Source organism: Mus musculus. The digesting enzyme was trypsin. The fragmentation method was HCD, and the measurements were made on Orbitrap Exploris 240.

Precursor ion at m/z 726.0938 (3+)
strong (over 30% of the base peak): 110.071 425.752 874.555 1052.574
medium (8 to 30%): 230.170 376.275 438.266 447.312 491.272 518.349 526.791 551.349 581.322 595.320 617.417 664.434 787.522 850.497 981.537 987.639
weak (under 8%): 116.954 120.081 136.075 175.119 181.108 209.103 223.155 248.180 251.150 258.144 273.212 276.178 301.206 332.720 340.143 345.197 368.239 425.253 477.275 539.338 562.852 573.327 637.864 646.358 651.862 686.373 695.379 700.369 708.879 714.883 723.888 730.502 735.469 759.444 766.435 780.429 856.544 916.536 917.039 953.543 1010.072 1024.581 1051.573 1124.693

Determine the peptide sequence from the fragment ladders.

The precursor appears at m/z 726.0938 with charge 3+; its neutral mass is 2175.260 Da.

y ions read from the C-terminal end; the starting point is water plus a proton (19.018):
y1 376.275: +357.257 = K(+229.16)
y2 447.312: +71.037 = A
y3 518.349: +71.037 = A
y4 617.417: +99.068 = V
y5 730.502: +113.085 = L/I
y6 787.522: +57.020 = G
y7 874.555: +87.033 = S
y8 987.639: +113.084 = L/I
y9 1124.693: +137.054 = H
Interval from the last y ion to the full peptide (MH+): 1051.57 = an unread stretch

The b ladder begins at 1.007 (a proton) and is read from the N-terminus:
b1 301.206: +300.199 = A with the terminal +229.16
b2 438.266: +137.060 = H
b3 551.349: +113.083 = L/I
b4 664.434: +113.085 = L/I
b5 735.469: +71.035 = A
b6 850.497: +115.028 = D
b7 981.537: +131.040 = M
b8 1052.574: +71.037 = A

The peptide in the match is [+229.1629]-AHLLADMAHISGLVAAK[+229.1629], at 2175.260 Da by calculation. These steps cannot tell L from I.

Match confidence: 99%
What each peak is:
- 376.275: y1
- 447.312: y2
- 518.349: y3
- 617.417: y4
- 730.502: y5
- 787.522: y6
- 874.555: y7
- 987.639: y8
- 1124.693: y9
- 562.852: y9++
- 301.206: b1
- 438.266: b2
- 551.349: b3
- 276.178: b3++
- 664.434: b4
- 332.720: b4++
- 735.469: b5
- 368.239: b5++
- 850.497: b6
- 425.752: b6++
- 981.537: b7
- 491.272: b7++
- 1052.574: b8
- 526.791: b8++
- 595.320: b9++
- 651.862: b10++
- 695.379: b11++
- 723.888: b12++
- 780.429: b13++
- 856.544: y7-H2O
- 686.373: b11-H2O++
- 714.883: b12-H2O++
- 273.212: a1
- 953.543: a7
- 1024.581: a8
- 181.108: internal AH-CO
- 209.103: internal AH
- 223.155: internal HL-CO
- 251.150: internal HL
- 258.144: internal ISG
- 340.143: internal MAH
- 110.071: Imm-H
- 230.170: cleaved tag